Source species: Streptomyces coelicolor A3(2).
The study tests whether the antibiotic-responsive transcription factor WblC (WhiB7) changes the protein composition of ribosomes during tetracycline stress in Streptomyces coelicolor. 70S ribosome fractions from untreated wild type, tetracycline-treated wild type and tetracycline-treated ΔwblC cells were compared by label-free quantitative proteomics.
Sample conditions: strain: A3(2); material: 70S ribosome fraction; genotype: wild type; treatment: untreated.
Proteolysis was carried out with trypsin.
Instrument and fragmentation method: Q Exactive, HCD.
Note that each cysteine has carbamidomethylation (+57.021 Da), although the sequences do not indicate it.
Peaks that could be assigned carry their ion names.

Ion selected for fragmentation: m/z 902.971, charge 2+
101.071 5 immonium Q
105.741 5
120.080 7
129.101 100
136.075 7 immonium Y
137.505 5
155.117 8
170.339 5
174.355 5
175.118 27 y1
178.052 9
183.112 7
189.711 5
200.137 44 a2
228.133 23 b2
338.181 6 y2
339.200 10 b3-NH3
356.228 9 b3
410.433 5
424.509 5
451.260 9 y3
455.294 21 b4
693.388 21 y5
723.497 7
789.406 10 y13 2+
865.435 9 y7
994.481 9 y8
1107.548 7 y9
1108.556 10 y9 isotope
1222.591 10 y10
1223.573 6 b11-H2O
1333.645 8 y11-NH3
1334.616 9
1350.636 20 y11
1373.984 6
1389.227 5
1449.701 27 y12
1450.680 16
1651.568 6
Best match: NLKVQDLEGDELLYR
Est. probability: 0.99
Alternative assignments: nothing close
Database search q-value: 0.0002; Protein match: DNA-directed RNA polymerase subunit beta' (rpoC, Q8CJT1); Measured neutral mass: 1803.927 Da